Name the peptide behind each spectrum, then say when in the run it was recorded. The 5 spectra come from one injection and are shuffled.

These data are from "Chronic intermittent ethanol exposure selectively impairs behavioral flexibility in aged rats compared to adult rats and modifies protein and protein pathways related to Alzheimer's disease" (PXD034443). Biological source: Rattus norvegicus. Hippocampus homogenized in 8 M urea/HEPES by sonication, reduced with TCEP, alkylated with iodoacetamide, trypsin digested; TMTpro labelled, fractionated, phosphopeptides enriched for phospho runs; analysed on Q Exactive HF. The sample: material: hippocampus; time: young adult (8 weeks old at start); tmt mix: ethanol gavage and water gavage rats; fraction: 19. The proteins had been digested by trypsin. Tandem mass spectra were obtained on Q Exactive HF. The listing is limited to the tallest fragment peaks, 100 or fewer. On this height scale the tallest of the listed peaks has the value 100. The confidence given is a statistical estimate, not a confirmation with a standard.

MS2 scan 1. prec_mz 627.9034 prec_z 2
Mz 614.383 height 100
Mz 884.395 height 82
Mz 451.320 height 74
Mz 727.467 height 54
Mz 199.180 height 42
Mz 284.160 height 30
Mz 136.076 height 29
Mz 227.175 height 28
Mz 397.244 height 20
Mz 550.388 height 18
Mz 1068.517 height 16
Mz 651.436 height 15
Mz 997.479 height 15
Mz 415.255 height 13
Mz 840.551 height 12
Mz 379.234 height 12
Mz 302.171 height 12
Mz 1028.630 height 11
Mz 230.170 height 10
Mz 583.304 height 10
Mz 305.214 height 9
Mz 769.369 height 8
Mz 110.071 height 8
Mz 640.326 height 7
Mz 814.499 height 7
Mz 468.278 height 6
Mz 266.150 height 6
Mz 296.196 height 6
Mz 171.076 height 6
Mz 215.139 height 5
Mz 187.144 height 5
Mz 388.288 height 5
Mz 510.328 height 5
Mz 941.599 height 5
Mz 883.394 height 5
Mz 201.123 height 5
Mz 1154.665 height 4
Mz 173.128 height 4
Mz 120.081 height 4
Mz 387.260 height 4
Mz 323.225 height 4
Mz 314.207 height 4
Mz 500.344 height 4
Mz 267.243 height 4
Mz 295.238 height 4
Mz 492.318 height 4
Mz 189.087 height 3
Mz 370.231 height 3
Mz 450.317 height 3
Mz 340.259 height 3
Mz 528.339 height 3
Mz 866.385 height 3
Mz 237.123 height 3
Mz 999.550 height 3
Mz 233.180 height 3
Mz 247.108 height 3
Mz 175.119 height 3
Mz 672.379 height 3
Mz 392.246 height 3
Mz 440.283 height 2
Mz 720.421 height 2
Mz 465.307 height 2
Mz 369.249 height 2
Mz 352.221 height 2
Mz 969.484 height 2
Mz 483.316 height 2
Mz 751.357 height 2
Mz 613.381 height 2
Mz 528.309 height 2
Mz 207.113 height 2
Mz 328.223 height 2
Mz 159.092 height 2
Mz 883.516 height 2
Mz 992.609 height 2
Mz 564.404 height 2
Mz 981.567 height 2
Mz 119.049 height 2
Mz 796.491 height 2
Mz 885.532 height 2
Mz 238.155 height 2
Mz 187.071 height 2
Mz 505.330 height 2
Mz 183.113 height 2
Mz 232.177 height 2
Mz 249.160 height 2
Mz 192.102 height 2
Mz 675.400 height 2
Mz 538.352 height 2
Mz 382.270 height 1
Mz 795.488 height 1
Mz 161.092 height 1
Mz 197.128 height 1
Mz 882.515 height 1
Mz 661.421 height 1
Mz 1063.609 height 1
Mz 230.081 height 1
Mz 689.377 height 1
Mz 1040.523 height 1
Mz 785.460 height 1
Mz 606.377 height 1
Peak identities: [(614.38, "y2"), (451.32, "y1"), (727.47, "y3"), (199.18, "a2"), (284.16, "int. IST-H2O"), (136.08, "Y immonium"), (227.18, "b2"), (397.24, "b4-H2O"), (415.26, "b4"), (840.55, "y4"), (302.17, "int. IST"), (1028.63, "y6"), (305.21, "intact tag"), (296.20, "b3-H2O"), (171.08, "int. ST-H2O"), (215.14, "int. TL"), (187.14, "int. TL-CO"), (510.33, "b5-H2O"), (941.60, "y5"), (201.12, "int. IS"), (173.13, "int. IS-CO"), (387.26, "a4"), (314.21, "b3"), (500.34, "a5"), (189.09, "int. ST"), (528.34, "b5"), (328.22, "int. TLI"), (183.11, "int. IS-H2O"), (161.09, "int. ST-CO"), (197.13, "int. TL-H2O")]
Candidate sequences:
1. LISTLIYK[+304.2071]	0.99
Eluted at 65.9 min

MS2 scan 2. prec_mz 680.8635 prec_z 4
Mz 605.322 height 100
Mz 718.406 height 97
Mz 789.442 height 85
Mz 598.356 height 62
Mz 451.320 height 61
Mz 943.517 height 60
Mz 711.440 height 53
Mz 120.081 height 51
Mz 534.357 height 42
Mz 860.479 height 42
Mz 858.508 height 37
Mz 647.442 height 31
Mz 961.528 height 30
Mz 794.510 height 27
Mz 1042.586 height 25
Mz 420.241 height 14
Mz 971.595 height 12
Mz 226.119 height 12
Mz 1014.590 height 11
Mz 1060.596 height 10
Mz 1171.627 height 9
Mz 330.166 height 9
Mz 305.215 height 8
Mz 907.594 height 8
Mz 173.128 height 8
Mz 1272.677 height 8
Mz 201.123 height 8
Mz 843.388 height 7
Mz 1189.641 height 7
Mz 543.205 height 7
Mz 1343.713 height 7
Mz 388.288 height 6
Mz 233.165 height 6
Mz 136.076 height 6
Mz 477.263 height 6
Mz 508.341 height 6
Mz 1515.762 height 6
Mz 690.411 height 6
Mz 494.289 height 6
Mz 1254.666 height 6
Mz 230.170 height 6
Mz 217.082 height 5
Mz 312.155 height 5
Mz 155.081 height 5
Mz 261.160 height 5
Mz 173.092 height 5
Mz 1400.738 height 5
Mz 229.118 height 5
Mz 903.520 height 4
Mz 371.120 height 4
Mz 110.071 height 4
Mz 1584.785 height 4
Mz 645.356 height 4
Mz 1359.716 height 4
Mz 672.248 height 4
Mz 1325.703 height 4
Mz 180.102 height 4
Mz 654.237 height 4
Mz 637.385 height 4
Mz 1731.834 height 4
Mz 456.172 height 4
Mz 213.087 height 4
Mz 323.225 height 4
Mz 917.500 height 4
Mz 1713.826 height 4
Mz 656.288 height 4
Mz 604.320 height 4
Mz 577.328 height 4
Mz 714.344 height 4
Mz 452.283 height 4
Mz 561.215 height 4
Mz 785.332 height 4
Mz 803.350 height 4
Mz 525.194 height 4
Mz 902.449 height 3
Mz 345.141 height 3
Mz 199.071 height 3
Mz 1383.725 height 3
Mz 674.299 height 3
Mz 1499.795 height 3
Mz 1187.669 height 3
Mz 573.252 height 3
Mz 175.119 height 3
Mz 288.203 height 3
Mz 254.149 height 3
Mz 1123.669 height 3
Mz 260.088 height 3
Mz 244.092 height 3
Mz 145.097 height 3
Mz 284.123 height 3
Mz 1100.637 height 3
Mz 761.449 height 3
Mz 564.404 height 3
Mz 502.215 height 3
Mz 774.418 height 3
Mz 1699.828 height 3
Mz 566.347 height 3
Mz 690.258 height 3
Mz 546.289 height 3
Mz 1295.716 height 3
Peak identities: [(605.32, "b3"), (718.41, "b4"), (789.44, "b5"), (598.36, "y2"), (451.32, "y1"), (943.52, "b7-H2O"), (711.44, "y3"), (120.08, "F immonium"), (534.36, "y2-CH4SO"), (860.48, "b6"), (858.51, "y4"), (647.44, "y3-CH4SO"), (961.53, "b7"), (794.51, "y4-CH4SO"), (1042.59, "b8-H2O"), (420.24, "b1"), (971.60, "y5"), (1060.60, "b8"), (1171.63, "b9-H2O"), (330.17, "int. TVE"), (305.22, "intact tag"), (907.59, "y5-CH4SO"), (173.13, "int. TV-CO"), (1272.68, "b10-H2O"), (201.12, "int. TV"), (1189.64, "b9"), (1343.71, "b11-H2O"), (233.17, "int. LF-CO"), (477.26, "b2"), (1515.76, "b13-H2O"), (690.41, "a4"), (217.08, "int. SE"), (312.16, "int. TVE-H2O"), (155.08, "int. AT-H2O"), (261.16, "int. LF"), (173.09, "int. AT"), (1400.74, "b12-H2O"), (229.12, "int. VE"), (1359.72, "y9"), (1731.83, "b15-H2O"), (577.33, "a3"), (345.14, "int. TAGD"), (199.07, "int. SE-H2O"), (1187.67, "y7"), (1123.67, "y7-CH4SO"), (260.09, "int. GDS"), (244.09, "int. AGD"), (145.10, "int. AT-CO"), (1100.64, "y6"), (761.45, "a5"), (1295.72, "y9-CH4SO")]
Candidate sequences:
1. [+304.2071]-N[+0.9840]GQLAATVETAGDSELFLM[+15.9949]K[+304.2071]	0.99
Eluted at 90.2 min

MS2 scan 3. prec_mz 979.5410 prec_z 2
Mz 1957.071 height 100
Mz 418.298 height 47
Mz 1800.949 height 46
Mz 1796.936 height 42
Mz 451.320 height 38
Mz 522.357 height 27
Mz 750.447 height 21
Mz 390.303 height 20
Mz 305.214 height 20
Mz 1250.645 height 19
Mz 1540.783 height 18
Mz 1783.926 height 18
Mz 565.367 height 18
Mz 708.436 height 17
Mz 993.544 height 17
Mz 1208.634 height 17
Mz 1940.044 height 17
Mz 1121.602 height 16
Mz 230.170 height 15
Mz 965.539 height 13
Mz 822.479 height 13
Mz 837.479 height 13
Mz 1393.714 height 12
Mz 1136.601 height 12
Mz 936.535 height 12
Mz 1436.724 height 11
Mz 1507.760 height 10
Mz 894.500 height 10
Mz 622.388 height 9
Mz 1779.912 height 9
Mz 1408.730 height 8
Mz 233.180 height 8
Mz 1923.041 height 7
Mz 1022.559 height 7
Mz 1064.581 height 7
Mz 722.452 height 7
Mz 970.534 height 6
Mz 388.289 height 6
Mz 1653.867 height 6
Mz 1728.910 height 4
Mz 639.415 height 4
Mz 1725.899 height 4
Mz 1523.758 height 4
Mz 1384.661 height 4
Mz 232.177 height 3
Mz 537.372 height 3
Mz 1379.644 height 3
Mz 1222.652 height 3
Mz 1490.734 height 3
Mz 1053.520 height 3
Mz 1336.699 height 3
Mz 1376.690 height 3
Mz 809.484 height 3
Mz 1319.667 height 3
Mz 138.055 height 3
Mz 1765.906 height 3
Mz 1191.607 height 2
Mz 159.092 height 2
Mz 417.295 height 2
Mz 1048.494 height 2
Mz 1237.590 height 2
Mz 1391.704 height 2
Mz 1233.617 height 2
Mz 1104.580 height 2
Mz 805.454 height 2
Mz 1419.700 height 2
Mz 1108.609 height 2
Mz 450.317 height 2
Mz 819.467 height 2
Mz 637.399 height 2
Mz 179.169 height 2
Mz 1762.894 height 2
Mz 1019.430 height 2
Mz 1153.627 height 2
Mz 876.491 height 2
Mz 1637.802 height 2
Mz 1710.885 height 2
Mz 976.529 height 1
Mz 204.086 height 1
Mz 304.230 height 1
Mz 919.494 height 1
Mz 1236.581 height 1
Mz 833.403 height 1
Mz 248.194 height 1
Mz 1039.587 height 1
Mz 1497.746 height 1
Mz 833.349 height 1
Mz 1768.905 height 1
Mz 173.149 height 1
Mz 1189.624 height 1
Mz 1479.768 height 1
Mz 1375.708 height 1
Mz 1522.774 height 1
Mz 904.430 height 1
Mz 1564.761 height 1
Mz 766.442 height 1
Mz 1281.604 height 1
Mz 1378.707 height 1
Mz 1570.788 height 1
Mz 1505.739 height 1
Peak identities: [(418.30, "b1"), (451.32, "y1"), (522.36, "y2"), (750.45, "b4"), (390.30, "a1"), (305.21, "intact tag"), (1250.65, "b10"), (1540.78, "y12"), (565.37, "b2"), (708.44, "y3"), (993.54, "y6"), (1208.63, "y9"), (1121.60, "y8"), (965.54, "b7"), (822.48, "y4"), (837.48, "b5"), (1393.71, "y11"), (1136.60, "b9"), (1436.72, "b11"), (1507.76, "b12"), (894.50, "b6"), (622.39, "b3"), (1408.73, "a11"), (1022.56, "b8"), (1064.58, "y7"), (722.45, "a4"), (970.53, "precursor-H2O++"), (1523.76, "y12-NH3"), (537.37, "a2"), (1222.65, "a10"), (1490.73, "b12-NH3"), (1336.70, "y10"), (1376.69, "y11-NH3"), (809.48, "a5"), (1319.67, "y10-NH3"), (1191.61, "y9-NH3"), (159.09, "W immonium"), (1233.62, "b10-NH3"), (1104.58, "y8-NH3"), (805.45, "y4-NH3"), (1419.70, "b11-NH3"), (1108.61, "a9"), (819.47, "b5-H2O"), (876.49, "b6-H2O"), (919.49, "y5-NH3"), (1479.77, "a12"), (1375.71, "y11-H2O"), (1522.77, "y12-H2O")]
Candidate sequences:
1. [+304.2071]-IFGQSGAGNNWAK[+304.2071]	0.99
Eluted at 68.2 min

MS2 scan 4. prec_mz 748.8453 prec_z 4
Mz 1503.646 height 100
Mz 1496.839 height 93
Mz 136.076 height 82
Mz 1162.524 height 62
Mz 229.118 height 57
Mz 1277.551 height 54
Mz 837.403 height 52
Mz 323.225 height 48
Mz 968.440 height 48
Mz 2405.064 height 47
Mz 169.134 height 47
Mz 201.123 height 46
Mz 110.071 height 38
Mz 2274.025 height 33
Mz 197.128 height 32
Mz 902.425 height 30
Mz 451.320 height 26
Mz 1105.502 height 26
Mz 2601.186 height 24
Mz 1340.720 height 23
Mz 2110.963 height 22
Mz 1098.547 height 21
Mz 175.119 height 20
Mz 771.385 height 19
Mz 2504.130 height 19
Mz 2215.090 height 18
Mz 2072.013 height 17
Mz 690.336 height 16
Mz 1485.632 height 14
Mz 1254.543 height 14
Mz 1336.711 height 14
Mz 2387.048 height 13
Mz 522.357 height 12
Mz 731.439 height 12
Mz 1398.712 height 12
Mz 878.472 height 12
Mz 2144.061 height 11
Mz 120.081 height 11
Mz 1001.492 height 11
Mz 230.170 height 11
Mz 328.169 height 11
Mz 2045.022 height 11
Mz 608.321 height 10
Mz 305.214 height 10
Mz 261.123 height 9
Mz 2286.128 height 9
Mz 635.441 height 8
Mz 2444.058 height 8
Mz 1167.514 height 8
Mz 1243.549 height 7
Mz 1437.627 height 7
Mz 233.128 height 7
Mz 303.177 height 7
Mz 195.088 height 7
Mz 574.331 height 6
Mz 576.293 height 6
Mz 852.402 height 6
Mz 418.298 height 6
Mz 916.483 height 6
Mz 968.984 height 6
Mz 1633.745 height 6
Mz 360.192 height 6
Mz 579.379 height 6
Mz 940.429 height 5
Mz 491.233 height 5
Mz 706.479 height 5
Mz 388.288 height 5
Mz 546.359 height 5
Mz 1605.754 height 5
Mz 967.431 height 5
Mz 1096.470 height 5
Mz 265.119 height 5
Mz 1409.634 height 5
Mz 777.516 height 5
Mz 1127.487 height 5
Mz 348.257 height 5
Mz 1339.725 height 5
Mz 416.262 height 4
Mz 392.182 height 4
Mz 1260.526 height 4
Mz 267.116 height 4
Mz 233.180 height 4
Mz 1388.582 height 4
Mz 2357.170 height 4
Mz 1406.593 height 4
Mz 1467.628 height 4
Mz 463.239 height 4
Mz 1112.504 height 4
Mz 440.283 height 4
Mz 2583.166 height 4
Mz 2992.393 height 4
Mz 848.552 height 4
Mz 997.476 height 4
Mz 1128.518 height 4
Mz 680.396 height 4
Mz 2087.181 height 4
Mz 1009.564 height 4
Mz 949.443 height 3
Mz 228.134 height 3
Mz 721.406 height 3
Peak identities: [(1503.65, "y12"), (136.08, "Y immonium"), (1162.52, "y9"), (1277.55, "y10"), (837.40, "y6"), (968.44, "y7"), (110.07, "H immonium"), (1105.50, "y8"), (175.12, "y1"), (690.34, "y5"), (1485.63, "y12-H2O"), (120.08, "F immonium"), (328.17, "int. PVM"), (305.21, "intact tag"), (303.18, "y2"), (576.29, "y4"), (360.19, "int. YPV"), (491.23, "int. YPVM"), (1409.63, "b21++"), (416.26, "y3"), (1260.53, "y10-NH3"), (1388.58, "y11-H2O"), (1406.59, "y11")]
Candidate sequences:
1. [+304.2071]-VEYPVMYSTDPEN[+0.9840]GHMFNC[+57.0215]IQR	0.99
Eluted at 62.5 min

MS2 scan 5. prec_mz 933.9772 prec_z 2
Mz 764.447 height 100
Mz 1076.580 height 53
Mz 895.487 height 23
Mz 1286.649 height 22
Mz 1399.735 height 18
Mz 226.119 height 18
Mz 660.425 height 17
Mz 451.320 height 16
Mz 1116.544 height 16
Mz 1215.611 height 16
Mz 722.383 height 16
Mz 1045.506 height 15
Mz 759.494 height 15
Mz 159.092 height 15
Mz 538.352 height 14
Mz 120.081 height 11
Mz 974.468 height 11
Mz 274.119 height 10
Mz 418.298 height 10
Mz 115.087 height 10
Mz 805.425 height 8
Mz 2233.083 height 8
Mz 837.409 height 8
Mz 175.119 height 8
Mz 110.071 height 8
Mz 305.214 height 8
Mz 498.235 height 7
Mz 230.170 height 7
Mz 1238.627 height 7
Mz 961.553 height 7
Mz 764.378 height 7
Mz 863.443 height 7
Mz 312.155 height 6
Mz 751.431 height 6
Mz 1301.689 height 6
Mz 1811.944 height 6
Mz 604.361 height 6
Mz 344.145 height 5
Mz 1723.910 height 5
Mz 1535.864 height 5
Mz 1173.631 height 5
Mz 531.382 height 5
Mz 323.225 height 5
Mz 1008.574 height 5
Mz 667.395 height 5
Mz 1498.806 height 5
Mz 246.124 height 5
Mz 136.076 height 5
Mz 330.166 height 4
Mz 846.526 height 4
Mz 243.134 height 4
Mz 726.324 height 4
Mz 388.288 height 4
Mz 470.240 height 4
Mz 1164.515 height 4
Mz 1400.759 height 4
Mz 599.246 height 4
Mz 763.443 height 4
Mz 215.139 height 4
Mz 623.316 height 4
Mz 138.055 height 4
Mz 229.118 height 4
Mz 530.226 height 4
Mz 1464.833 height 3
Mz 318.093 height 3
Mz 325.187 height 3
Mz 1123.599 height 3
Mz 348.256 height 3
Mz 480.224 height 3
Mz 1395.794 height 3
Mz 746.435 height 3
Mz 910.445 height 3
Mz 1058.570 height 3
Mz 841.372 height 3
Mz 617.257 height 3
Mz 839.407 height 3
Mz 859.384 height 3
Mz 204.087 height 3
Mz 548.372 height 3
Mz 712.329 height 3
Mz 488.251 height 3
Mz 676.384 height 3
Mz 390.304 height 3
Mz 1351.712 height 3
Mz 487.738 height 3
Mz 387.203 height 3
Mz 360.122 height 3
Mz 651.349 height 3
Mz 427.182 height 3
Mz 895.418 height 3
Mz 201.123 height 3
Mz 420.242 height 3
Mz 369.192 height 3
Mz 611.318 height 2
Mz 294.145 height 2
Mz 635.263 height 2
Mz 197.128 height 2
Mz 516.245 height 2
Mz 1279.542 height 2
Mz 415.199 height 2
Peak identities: [(764.45, "y4"), (895.49, "y5"), (451.32, "y1"), (159.09, "W immonium"), (538.35, "y2"), (305.21, "intact tag"), (498.24, "b4-H2O"), (1238.63, "y8"), (312.16, "b3-H2O"), (344.15, "int. LDD"), (1008.57, "y6"), (667.40, "y3"), (330.17, "b3"), (243.13, "b2"), (215.14, "a2"), (530.23, "int. WLDD"), (1123.60, "y7"), (746.44, "y4-H2O"), (841.37, "b7-H2O"), (859.38, "b7"), (488.25, "a4"), (1351.71, "y9"), (387.20, "int. LSW"), (369.19, "int. LSW-H2O"), (611.32, "b5-H2O"), (516.25, "b4"), (415.20, "int. WLD")]
Candidate sequences:
1. ELSWLDDLMPESK[+304.2071]	0.99
Eluted at 94.9 min